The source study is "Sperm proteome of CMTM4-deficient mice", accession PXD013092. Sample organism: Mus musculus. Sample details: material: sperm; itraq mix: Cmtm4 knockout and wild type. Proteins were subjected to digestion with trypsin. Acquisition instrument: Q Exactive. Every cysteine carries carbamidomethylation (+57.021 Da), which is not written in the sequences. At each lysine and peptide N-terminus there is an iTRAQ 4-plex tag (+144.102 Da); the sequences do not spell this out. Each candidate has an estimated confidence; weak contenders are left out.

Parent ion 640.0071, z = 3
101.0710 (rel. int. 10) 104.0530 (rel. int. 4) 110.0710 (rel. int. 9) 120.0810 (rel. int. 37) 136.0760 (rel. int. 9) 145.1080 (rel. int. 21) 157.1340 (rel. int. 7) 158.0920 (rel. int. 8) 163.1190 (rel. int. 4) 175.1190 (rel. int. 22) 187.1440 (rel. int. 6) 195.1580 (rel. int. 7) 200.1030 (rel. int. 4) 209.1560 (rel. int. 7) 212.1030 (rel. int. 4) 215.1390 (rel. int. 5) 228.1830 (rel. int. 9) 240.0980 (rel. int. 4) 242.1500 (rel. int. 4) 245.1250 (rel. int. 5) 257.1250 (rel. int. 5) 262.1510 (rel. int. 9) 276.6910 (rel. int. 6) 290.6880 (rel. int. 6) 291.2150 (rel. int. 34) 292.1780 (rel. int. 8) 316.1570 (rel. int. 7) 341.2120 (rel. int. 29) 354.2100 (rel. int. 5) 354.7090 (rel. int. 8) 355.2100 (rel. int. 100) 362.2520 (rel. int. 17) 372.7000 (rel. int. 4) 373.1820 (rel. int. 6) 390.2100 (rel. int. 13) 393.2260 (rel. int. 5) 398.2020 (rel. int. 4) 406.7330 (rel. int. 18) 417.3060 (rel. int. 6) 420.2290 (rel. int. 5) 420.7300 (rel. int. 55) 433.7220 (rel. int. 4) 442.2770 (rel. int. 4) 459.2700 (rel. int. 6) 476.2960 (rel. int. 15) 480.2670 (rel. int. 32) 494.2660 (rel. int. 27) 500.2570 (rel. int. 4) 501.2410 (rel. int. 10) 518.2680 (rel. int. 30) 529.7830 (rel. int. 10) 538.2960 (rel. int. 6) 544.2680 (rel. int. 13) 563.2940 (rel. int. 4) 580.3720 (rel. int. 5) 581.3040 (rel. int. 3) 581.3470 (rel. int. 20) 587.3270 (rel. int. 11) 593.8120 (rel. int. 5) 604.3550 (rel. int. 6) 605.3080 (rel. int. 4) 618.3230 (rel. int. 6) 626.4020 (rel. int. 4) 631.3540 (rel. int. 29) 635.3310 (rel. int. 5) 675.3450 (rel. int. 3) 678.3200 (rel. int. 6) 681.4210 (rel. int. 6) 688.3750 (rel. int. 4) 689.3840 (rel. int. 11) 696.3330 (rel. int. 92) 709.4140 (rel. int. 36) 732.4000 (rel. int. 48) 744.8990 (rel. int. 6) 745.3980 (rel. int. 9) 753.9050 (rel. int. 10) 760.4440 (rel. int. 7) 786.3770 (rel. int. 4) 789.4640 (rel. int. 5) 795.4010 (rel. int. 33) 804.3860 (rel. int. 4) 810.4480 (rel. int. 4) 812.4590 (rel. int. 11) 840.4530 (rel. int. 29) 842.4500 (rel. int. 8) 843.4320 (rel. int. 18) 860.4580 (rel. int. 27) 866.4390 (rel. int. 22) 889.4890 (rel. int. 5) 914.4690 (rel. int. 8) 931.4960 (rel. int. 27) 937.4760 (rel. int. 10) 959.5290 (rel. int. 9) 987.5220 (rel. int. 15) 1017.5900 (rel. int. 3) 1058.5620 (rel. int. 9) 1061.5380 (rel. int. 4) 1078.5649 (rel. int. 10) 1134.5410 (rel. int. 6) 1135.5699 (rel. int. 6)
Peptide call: KYEMFAQTLQQSR (confidence 0.99)
Modified residues: only the fixed ones; Elemental formula: C79[13C]6H136N22[15N]2O24S; Calculated mass: 1917.0022 Da; Share of listed intensity explained: 56%; Bond coverage: 12 of 12; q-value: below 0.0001; Source protein: Transitional endoplasmic reticulum ATPase (Vcp, Q01853); Organism: Mus musculus
What each peak is:
- 175.1190: y1
- 262.1510: y2
- 390.2100: y3
- 518.2680: y4
- 631.3540: y5
- 732.4000: y6
- 860.4580: y7
- 931.4960: y8
- 1078.5649: y9
- 605.3080: y10++
- 417.3060: b1
- 209.1560: b1++
- 580.3720: b2
- 290.6880: b2++
- 709.4140: b3
- 355.2100: b3++
- 840.4530: b4
- 420.7300: b4++
- 987.5220: b5
- 494.2660: b5++
- 1058.5620: b6
- 529.7830: b6++
- 593.8120: b7++
- 158.0920: y1-NH3
- 245.1250: y2-NH3
- 373.1820: y3-NH3
- 500.2570: y4-H2O
- 501.2410: y4-NH3
- 842.4500: y7-H2O
- 843.4320: y7-NH3
- 914.4690: y8-NH3
- 1061.5380: y9-NH3
- 635.3310: b8-H2O++
- 681.4210: a3
- 812.4590: a4
- 959.5290: a5
- 187.1440: int(TL-CO)
- 200.1030: int(AQ)
- 215.1390: int(TL)
- 242.1500: int(LQ)
- 257.1250: int(QQ)
- 101.0710: Imm-Q
- 104.0530: Imm-M
- 120.0810: Imm-F
- 136.0760: Imm-Y
- 145.1080: intact tag